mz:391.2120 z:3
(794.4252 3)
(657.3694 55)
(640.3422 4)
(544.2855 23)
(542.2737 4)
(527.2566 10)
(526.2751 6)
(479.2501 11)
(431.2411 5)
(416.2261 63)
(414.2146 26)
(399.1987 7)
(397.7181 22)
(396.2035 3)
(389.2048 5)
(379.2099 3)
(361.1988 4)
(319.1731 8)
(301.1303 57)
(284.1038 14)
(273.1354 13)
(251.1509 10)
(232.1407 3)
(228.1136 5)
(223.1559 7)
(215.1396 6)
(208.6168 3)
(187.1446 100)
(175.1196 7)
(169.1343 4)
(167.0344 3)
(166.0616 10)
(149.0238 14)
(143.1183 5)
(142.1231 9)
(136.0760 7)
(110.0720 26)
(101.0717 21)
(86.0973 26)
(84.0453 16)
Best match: TIYHLQPSGR
Assignment confidence: 99%
Modified residues: none
Monoisotopic mass: 1170.6146 Da
Mass error: -0.3 ppm
Bonds covered: 8 of 9
Precursor neutral mass: 1170.614 Da
Marked peaks:
187.1446: a2
416.2261: y4
301.1303: internal-YH
657.3694: y6
110.0720: imm(H)
86.0973: imm(L/I)
414.2146: internal-IYH
544.2855: y5
397.7181: y7²⁺
101.0717: imm(Q)
84.0453: imm(Q-NH3)
273.1354: internal-YH-CO
479.2501: y8²⁺
527.2566: y5-NH3
251.1509: internal-HL
319.1731: y3
136.0760: imm(Y)
399.1987: y4-NH3
223.1559: internal-HL-CO
175.1196: y1
526.2751: y5-H2O
215.1396: b2
389.2048: y7-NH3²⁺
640.3422: y6-NH3
542.2737: internal-YHLQ
208.6168: y4²⁺
379.2099: internal-HLQ
232.1407: y2
794.4252: y7

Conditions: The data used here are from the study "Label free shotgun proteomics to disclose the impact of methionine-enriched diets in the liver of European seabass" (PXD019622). The sample comes from Dicentrarchus labrax. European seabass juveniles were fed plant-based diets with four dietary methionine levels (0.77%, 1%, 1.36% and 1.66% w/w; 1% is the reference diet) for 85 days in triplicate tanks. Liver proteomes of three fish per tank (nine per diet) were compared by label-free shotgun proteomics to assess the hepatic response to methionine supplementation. Recorded for this sample: material: liver; time: 85 days of feeding. Protease used: trypsin. Mass spectrometer: Q Exactive.